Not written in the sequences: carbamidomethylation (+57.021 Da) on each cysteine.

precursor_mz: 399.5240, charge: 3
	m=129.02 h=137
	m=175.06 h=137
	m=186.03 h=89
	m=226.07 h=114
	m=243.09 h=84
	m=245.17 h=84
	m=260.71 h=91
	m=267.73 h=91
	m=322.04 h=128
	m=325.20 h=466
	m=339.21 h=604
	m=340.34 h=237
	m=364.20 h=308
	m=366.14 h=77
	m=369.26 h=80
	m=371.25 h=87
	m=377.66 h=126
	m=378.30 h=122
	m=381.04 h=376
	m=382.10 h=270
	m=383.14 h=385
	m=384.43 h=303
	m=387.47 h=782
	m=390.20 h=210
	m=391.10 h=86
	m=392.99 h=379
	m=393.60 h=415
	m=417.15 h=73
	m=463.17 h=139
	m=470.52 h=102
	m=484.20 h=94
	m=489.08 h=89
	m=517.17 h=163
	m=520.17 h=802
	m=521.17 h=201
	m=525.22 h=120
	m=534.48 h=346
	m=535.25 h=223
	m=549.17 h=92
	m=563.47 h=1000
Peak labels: 364.20 -> y3 +CGK, 463.17 -> y4 +V, 520.17 -> y5 +G, 260.71 -> y5(2+), 534.48 -> y9(2+), 226.07 -> b2 +KP, 517.17 -> b4 +YQ, 339.21 -> b5(2+) +C, 417.15 -> b7(2+) +GV, 129.02 -> y1-H2O, 371.25 -> b3-H2O, 393.60 -> prec-H2O(3+), 521.17 -> y5 iso1
Ranking:
- KPYQCGVCGK (confidence 0.99)
PTMs: only the fixed ones
Theoretical neutral mass: 1195.5478 Da
Error: +2.0 ppm
Bonds covered: 6 of 9
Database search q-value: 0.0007
Neutral mass: 1195.550 Da
Order not shown by the fragments: Y3-Q4, C8-K10

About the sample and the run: Recorded for this sample: run type: standard; material: synthetic tryptic peptide pool. Peptides were fragmented with CID and the spectra were recorded on Orbitrap Fusion ETD. Fragments were measured at unit resolution, so match them within 0.5 m/z. The sample consists of synthetic peptides.